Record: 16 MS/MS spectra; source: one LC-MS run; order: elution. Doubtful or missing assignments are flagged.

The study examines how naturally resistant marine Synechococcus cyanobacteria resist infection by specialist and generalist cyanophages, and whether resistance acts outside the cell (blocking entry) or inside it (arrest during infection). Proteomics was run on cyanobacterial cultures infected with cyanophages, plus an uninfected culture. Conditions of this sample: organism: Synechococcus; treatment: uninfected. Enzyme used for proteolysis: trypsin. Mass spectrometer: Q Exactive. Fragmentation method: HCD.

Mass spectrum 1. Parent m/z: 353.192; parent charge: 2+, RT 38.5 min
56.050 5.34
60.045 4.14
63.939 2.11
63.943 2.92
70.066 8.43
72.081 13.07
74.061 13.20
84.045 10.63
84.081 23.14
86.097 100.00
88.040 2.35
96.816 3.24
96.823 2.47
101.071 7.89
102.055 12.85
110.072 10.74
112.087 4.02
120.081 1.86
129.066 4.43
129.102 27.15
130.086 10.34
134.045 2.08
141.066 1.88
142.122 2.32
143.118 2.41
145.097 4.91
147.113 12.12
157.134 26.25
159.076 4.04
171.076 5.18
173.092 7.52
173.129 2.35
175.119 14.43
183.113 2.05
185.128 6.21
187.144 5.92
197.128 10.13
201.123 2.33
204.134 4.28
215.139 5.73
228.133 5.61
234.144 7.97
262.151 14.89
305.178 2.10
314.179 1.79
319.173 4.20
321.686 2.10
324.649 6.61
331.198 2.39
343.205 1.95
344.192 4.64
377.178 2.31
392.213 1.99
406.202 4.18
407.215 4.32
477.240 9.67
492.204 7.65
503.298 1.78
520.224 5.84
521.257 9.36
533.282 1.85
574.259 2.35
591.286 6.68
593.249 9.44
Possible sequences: {"LNASGSR at M+1": "high, 90%"}
Peaks accounted for:
60.045	imm(S)
86.097	imm(L/I)
112.087	imm(R-NH3)
175.119	y1
228.133	b2
262.151	y2
319.173	y3
406.202	y4
477.240	y5
574.259	y6-NH3
591.286	y6

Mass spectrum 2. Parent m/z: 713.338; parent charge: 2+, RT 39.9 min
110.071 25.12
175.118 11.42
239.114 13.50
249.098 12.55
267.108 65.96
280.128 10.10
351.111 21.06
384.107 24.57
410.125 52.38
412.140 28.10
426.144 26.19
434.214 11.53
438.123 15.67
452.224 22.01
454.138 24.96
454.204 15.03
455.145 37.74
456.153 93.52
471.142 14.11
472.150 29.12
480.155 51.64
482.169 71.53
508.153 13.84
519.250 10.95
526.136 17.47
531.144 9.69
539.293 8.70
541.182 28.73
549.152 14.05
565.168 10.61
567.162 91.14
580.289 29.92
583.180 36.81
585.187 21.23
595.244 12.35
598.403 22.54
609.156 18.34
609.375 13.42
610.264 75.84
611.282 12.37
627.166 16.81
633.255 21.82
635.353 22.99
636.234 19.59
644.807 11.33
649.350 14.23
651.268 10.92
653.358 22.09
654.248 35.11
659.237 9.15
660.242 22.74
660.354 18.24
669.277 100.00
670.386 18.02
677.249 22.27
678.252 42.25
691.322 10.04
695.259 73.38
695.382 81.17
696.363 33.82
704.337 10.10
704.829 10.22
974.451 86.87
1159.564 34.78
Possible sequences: {"HEK[Carbamidomethyl]PTQEGETGR": "low, 40%"}
Peaks accounted for:
110.071	imm(H)
175.118	y1
239.114	a2
249.098	b2-H2O
267.108	b2
434.214	b3-H2O
452.224	b3
519.250	y5
580.289	y10^2+
644.807	y11^2+
704.337	precursor-H2O^2+
704.829	precursor-NH3^2+
974.451	y9
1159.564	y10

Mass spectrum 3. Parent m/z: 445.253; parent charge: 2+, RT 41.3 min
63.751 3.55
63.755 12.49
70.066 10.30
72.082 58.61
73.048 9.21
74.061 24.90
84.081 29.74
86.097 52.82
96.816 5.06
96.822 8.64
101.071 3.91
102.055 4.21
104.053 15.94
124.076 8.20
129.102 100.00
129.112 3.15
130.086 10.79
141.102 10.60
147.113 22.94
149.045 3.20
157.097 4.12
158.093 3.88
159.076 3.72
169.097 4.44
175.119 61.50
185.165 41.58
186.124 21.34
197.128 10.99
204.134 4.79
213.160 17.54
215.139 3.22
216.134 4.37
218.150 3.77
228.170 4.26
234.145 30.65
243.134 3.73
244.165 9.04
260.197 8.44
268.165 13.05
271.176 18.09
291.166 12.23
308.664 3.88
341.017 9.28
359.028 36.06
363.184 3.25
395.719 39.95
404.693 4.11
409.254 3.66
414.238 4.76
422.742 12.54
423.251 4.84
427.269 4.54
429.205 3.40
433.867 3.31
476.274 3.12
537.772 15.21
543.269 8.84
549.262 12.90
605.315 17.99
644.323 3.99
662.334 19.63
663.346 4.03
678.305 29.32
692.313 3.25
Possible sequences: {"VKE[Carbamidomethyl]LESK": "moderate, 65%"}
Peaks accounted for:
72.082	imm(V)
84.081	imm(K-NH3)
86.097	imm(L/I)
102.055	imm(E)
129.102	y1-H2O
130.086	y1-NH3
147.113	y1
216.134	y2-H2O
228.170	b2
234.145	y2
363.184	y3
395.719	y6^2+
414.238	b3
476.274	y4
644.323	y5-H2O
662.334	y5

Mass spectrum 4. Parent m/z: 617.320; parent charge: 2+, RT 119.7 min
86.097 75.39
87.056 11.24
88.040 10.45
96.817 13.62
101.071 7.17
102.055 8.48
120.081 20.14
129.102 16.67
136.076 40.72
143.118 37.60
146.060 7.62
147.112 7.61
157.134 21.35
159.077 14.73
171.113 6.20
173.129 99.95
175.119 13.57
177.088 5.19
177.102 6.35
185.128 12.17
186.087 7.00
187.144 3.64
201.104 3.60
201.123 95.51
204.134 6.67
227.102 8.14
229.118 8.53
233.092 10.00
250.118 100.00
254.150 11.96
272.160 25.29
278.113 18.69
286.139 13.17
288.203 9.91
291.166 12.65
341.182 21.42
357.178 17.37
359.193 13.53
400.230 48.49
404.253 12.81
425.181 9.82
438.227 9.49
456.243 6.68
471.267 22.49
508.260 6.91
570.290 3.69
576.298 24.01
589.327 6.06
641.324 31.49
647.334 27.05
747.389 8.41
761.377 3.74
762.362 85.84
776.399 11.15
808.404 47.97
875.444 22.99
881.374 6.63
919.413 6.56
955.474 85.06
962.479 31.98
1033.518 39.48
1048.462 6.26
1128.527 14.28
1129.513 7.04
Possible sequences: {"SLASLN[Deamidated]AGDLSGK": "very high, 99%"}
Peaks accounted for:
86.097	imm(L/I)
88.040	imm(D)
129.102	y1-H2O
147.112	y1
157.134	internal-LA-CO
159.077	internal-AS
173.129	a2
185.128	internal-LA
201.123	b2
204.134	y2
229.118	internal-LN[Deamidated]
254.150	b3-H2O
272.160	b3
286.139	internal-GDL
291.166	y3
341.182	b4-H2O
357.178	internal-LN[Deamidated]AG
359.193	b4
404.253	y4
438.227	y9^2+
508.260	y11-H2O^2+
576.298	y6
647.334	y7
762.362	y8
875.444	y9
962.479	y10
1033.518	y11

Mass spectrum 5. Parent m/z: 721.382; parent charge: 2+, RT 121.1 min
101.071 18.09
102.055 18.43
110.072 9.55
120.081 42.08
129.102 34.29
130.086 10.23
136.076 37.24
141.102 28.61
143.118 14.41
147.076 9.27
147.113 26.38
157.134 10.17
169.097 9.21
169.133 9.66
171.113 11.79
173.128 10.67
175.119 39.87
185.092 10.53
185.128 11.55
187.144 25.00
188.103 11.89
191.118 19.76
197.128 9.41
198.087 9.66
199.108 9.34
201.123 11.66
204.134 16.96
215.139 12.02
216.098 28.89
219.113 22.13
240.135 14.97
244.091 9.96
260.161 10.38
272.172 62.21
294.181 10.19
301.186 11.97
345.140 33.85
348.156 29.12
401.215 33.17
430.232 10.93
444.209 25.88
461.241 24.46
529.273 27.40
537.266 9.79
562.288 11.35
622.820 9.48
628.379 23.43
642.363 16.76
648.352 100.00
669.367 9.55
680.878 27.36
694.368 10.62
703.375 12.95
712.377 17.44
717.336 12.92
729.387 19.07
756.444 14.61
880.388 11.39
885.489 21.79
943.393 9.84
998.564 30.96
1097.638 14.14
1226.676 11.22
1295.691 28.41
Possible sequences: {"[Carbamidomethyl]-SAEVLEQPVLGSR": "moderate, 70%"}
Peaks accounted for:
101.071	imm(Q)
102.055	imm(E)
175.119	y1
188.103	a2
198.087	b2-H2O
216.098	b2
345.140	b3
444.209	b4
628.379	y6
712.377	precursor-H2O^2+
756.444	y7
885.489	y8
998.564	y9
1097.638	y10
1226.676	y11

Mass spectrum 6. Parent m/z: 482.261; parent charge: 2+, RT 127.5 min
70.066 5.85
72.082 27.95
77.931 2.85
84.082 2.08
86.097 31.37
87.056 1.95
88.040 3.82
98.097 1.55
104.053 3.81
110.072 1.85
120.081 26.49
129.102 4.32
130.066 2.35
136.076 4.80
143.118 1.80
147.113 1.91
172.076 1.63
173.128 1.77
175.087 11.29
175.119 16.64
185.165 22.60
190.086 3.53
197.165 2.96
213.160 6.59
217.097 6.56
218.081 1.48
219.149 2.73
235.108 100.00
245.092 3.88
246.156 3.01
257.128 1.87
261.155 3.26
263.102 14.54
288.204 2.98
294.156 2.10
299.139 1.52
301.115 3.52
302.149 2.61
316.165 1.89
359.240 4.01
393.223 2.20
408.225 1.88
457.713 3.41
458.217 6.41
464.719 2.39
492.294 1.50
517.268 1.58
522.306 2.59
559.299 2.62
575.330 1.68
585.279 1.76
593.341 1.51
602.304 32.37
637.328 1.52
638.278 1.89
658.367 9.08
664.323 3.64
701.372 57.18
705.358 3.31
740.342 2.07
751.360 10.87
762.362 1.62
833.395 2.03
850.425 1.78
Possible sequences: {"LVLS[Formyl]DFNK": "moderate, 75%"}
Peaks accounted for:
72.082	imm(V)
84.082	imm(K-NH3)
86.097	imm(L/I)
87.056	imm(N)
88.040	imm(D)
120.081	imm(F)
129.102	y1-H2O
147.113	y1
185.165	a2
213.160	b2
261.155	y2
408.225	y3
638.278	y5
751.360	y6
833.395	y7-NH3
850.425	y7

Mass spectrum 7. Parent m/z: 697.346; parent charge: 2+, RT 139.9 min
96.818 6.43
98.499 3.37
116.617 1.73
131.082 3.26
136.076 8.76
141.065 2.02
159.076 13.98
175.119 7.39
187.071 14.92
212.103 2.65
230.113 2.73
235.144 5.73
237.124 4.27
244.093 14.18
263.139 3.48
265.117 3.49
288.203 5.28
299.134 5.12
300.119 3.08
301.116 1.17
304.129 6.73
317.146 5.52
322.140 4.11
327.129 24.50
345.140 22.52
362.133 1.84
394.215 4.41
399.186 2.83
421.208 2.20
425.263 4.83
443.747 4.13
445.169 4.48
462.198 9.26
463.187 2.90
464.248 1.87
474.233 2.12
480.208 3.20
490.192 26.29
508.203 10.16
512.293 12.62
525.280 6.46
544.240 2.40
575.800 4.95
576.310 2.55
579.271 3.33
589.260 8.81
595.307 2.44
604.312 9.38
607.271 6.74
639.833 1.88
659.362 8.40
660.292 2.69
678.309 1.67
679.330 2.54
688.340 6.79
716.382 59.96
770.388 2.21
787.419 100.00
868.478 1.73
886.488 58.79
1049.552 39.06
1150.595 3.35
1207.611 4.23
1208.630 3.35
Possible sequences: {"DAGTYVAGFSHLR": "very high, 99%"}
Termini: one end was not made by the enzyme
Peaks accounted for:
136.076	imm(Y)
159.076	a2
175.119	y1
187.071	b2
212.103	internal-AGT-H2O
230.113	internal-AGT
235.144	internal-YV-CO
237.124	internal-TY-CO
244.093	b3
263.139	internal-YV
265.117	internal-TY
288.203	y2
304.129	internal-GTY-H2O
317.146	a4
322.140	internal-GTY
327.129	b4-H2O
345.140	b4
394.215	y7^2+
421.208	internal-GTYV
425.263	y3
443.747	y8^2+
480.208	a5
490.192	b5-H2O
508.203	b5
512.293	y4
525.280	y9^2+
575.800	y10^2+
589.260	b6-H2O
595.307	y11-H2O^2+
604.312	y11^2+
607.271	b6
639.833	y12^2+
659.362	y5
660.292	b7-H2O
678.309	b7
688.340	precursor-H2O^2+
716.382	y6
770.388	y7-NH3
787.419	y7
868.478	y8-H2O
886.488	y8
1049.552	y9
1150.595	y10
1207.611	y11

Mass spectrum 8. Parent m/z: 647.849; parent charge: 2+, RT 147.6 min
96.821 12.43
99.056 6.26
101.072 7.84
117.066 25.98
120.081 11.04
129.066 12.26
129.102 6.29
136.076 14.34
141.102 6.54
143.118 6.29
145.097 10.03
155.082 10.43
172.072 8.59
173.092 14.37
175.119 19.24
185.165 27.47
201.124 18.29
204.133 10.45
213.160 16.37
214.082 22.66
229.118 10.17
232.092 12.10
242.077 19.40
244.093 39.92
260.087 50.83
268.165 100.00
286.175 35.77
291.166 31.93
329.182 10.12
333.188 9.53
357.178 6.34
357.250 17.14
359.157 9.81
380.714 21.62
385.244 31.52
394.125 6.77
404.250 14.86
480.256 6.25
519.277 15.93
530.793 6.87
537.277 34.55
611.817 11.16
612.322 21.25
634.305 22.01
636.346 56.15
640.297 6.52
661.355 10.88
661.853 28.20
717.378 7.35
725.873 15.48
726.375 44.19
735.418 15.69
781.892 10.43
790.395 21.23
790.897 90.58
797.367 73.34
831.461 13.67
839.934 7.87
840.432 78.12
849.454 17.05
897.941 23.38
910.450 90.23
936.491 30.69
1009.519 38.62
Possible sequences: unidentified

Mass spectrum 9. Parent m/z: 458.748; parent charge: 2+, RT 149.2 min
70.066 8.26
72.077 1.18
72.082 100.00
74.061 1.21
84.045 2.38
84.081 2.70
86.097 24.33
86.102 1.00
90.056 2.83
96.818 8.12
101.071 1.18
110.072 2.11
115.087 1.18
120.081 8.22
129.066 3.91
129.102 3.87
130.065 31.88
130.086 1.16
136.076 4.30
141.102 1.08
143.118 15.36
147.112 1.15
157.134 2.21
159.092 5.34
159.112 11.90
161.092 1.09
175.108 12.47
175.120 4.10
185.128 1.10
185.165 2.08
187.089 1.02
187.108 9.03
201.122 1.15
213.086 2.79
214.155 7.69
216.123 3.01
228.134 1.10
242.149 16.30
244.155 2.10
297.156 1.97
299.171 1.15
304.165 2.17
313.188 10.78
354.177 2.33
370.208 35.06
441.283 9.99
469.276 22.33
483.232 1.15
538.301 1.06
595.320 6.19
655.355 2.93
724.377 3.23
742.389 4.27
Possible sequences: {"[Carbamidomethyl]-IAAGVWSVG": "moderate, 75%"}
Peaks accounted for:
72.082	imm(V)
86.097	imm(L/I)
101.071	internal-AG-CO
129.066	internal-AG
143.118	a1
159.092	imm(W)
159.112	internal-SV-CO
175.108	y2
187.108	internal-SV
214.155	a2
228.134	internal-AGV
242.149	b2
299.171	internal-AAGV
313.188	b3
370.208	b4
441.283	a5
469.276	b5
655.355	b6
724.377	b7-H2O
742.389	b7

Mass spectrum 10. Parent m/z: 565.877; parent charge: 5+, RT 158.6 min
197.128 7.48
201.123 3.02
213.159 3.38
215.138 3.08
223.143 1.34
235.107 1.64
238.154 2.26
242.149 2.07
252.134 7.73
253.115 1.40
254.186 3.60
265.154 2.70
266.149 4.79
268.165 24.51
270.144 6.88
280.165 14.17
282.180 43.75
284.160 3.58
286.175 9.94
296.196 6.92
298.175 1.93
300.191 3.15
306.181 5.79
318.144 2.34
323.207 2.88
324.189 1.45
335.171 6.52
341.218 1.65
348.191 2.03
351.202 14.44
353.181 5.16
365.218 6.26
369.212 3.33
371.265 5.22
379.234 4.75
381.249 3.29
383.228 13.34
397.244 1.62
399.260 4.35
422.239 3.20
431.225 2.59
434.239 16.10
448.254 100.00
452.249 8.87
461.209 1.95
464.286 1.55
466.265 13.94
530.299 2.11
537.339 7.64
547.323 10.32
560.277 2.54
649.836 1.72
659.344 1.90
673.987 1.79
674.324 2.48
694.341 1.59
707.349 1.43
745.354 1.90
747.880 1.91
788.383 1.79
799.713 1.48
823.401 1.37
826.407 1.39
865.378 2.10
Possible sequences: {"LQNAYDVYSAERDPAHGLFTSHFGK at M+2": "low, 60%"}
Peaks accounted for:
242.149	b2
351.202	y3
649.836	y12^2+
673.987	y18^3+
674.324	y18^3+ iso1
707.349	y13^2+
745.354	y20^3+
799.713	y21^3+
823.401	y7

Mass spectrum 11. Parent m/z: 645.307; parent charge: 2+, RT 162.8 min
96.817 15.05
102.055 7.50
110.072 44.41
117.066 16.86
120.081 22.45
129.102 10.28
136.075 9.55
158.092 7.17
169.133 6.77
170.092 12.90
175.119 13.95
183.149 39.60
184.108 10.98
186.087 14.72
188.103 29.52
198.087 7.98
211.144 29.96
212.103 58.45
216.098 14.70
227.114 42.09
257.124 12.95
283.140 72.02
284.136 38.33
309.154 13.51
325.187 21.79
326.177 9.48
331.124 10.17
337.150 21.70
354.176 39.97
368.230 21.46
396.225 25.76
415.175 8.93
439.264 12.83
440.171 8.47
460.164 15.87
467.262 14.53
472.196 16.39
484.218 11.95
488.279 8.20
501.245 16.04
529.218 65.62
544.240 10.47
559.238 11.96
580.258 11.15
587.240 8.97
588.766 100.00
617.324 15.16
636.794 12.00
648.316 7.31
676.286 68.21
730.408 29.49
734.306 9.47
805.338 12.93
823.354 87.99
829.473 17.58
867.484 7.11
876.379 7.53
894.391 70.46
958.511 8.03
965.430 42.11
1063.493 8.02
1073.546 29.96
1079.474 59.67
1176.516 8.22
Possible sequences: {"LPNAAFFGGMGHA": "very high, 99%"}
Termini: one end was not made by the enzyme
Peaks accounted for:
110.072	imm(H)
120.081	imm(F)
158.092	internal-NA-CO
183.149	a2
184.108	internal-PN-CO
186.087	internal-NA
211.144	b2
212.103	internal-PN
227.114	y2
257.124	internal-NAA
283.140	internal-PNA
284.136	y3
325.187	b3
354.176	internal-PNAA
368.230	a4
396.225	b4
415.175	y4
439.264	a5
467.262	b5
472.196	y5
501.245	internal-PNAAF
529.218	y6
580.258	y12-NH3^2+
588.766	y12^2+
636.794	precursor-NH3^2+
648.316	internal-PNAAFF
676.286	y7
823.354	y8
894.391	y9
965.430	y10
1063.493	b11
1079.474	y11
1176.516	y12

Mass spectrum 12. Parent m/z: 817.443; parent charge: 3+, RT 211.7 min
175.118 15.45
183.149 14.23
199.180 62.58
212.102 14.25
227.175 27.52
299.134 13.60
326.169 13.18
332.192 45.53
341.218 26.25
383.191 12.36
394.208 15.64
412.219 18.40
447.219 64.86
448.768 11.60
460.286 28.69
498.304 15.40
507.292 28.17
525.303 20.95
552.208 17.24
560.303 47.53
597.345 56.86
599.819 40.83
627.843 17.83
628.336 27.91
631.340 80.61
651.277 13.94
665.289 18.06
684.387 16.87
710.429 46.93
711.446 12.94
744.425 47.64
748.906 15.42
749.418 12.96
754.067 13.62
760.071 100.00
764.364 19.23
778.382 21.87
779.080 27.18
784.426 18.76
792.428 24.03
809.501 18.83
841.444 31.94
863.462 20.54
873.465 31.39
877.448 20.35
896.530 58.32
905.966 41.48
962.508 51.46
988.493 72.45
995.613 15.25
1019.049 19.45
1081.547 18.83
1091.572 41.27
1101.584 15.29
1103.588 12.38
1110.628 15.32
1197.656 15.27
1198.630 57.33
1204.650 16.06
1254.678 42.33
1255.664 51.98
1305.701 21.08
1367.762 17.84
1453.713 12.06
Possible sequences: {"LGPGSLLENAELGSDVSVLHSVVR at M+2": "very high, 99%"}
Peaks accounted for:
175.118	y1
212.102	internal-GPG
299.134	internal-GPGS
394.208	b5-H2O
412.219	b5
448.768	y8^2+
460.286	y4
498.304	y9^2+
507.292	b6-H2O
525.303	b6
597.345	y5
627.843	y12^2+
684.387	y13^2+
710.429	y6
748.906	y14^2+
749.418	b8-H2O
760.071	y22^3+
779.080	y23^3+
784.426	y15^2+
809.501	y7
841.444	y16^2+
863.462	b9-H2O
896.530	y8
905.966	y17^2+
962.508	y18^2+
1019.049	y19^2+
1081.547	b11
1110.628	y10
1197.656	y11
1254.678	y12
1367.762	y13
1453.713	b15

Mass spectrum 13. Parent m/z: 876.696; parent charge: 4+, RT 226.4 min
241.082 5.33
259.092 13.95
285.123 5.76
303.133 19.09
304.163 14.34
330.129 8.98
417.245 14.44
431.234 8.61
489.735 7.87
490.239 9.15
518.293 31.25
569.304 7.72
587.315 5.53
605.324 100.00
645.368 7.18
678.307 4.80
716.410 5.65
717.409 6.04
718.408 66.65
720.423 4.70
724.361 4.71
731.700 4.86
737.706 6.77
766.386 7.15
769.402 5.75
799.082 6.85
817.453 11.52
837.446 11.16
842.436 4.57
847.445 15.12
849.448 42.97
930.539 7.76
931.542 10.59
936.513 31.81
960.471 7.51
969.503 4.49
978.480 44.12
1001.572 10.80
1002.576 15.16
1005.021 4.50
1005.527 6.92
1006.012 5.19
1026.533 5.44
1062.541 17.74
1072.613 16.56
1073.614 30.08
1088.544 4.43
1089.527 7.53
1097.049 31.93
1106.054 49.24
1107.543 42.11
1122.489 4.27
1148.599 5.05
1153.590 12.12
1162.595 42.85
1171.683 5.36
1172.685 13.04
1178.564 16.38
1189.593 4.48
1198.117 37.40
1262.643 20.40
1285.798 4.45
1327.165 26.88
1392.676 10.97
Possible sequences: {"TVATVDHIVPTTSQSRPFADSLAEEMLSTLER at M+2": "very high, 99%"}
Peaks accounted for:
241.082	internal-EE-H2O
259.092	internal-EE
304.163	y2
330.129	internal-AEE
417.245	y3
518.293	y4
605.324	y5
718.408	y6
724.361	b7
737.706	b21^3+
769.402	b15^2+
799.082	b23^3+
837.446	b8
847.445	b16^2+
849.448	y7
936.513	b9
960.471	y8-H2O
969.503	b18^2+
978.480	y8
1005.021	b19^2+
1005.527	b19^2+ iso1
1062.541	b20^2+
1089.527	y9-H2O
1097.049	b21-H2O^2+
1106.054	b21^2+
1107.543	y9
1153.590	b22-H2O^2+
1162.595	b22^2+
1178.564	y10
1189.593	b23-NH3^2+
1198.117	b23^2+
1262.643	b24^2+
1327.165	b25^2+
1392.676	b26^2+

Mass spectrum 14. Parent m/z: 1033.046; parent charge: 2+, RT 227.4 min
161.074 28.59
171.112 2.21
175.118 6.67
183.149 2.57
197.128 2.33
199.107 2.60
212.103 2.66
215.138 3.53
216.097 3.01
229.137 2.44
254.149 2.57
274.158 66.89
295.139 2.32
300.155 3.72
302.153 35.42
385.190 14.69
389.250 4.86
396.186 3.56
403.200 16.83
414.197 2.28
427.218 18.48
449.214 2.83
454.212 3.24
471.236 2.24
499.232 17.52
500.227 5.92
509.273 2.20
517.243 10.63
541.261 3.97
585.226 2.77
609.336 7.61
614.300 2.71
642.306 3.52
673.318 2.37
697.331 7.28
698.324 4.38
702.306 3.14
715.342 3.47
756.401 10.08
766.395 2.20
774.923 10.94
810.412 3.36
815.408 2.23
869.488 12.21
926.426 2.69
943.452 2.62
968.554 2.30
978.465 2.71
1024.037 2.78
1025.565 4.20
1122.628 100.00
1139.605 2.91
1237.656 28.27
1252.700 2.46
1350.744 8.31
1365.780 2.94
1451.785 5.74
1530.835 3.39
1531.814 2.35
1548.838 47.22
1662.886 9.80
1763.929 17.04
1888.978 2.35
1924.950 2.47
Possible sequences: {"[Carbamidomethyl]-MITNPTLDPGVIFGYLTR": "low, 60%", "M[Carbamidomethyl]ITNPTLDPGVIFGYLTR": "very low, 10%"}
These differ only in where the modification sits.
Peaks accounted for under the best match:
161.074	a1
171.112	internal-PT-CO
175.118	y1
197.128	internal-IT-H2O
199.107	internal-PT
212.103	internal-NP
215.138	internal-IT
216.097	internal-TN
254.149	internal-PGV
274.158	a2
302.153	b2
385.190	b3-H2O
389.250	y3
403.200	b3
414.197	internal-TNPT
427.218	internal-PTLD
499.232	b4-H2O
517.243	b4
609.336	y5
614.300	b5
697.331	b6-H2O
715.342	b6
756.401	y6
774.923	y14^2+
810.412	b7-H2O
869.488	y7
926.426	b8-NH3
943.452	b8
968.554	y8
1024.037	precursor-H2O^2+
1122.628	y10
1237.656	y11
1350.744	y12
1451.785	y13
1530.835	y14-H2O
1531.814	y14-NH3
1548.838	y14
1662.886	y15
1763.929	y16

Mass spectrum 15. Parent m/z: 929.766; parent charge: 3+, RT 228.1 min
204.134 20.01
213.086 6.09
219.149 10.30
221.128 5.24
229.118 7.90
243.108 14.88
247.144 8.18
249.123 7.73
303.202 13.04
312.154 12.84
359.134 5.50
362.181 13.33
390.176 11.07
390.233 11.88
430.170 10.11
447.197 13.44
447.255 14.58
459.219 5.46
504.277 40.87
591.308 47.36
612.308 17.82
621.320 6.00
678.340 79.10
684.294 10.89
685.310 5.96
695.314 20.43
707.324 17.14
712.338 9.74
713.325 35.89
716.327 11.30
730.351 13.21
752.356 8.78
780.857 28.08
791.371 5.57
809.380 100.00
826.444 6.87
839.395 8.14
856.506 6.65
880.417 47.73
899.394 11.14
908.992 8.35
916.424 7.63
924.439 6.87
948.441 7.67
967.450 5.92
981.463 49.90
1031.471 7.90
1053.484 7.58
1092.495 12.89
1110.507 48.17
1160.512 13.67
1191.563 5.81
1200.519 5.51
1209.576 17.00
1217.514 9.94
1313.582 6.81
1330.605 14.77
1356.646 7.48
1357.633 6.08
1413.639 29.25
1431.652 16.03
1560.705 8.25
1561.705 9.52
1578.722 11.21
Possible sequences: not identified

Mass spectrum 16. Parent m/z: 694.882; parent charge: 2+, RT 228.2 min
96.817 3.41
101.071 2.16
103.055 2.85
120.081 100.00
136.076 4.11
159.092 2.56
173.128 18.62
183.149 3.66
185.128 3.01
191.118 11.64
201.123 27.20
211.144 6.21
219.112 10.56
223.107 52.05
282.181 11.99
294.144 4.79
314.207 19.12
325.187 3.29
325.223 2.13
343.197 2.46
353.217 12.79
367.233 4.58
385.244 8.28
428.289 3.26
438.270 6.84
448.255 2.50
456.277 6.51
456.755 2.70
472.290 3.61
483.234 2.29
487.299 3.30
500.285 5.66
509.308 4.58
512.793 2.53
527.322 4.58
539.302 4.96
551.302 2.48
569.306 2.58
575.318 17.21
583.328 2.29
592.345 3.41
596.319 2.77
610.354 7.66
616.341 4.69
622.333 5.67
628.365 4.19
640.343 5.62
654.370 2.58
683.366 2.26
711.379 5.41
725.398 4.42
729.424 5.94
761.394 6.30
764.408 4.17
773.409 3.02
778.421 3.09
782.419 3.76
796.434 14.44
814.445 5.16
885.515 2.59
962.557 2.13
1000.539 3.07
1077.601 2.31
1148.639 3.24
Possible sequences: {"SLLAAATWPLAAFG": "very high, 99%"}
Termini: one end was not made by the enzyme
Peaks accounted for:
120.081	imm(F)
159.092	imm(W)
173.128	a2
183.149	internal-PL-CO
185.128	internal-LA
191.118	internal-AF-CO
201.123	b2
211.144	internal-PL
219.112	internal-AF
223.107	y2
282.181	internal-PLA
294.144	y3
314.207	b3
353.217	internal-PLAA
367.233	b4-H2O
385.244	b4
428.289	a5
438.270	b5-H2O
456.277	b5
500.285	internal-PLAAF
509.308	b6-H2O
527.322	b6
575.318	y6
610.354	b7-H2O
628.365	b7
761.394	y7
796.434	b8-H2O
814.445	b8
1077.601	b11-H2O
1148.639	b12-H2O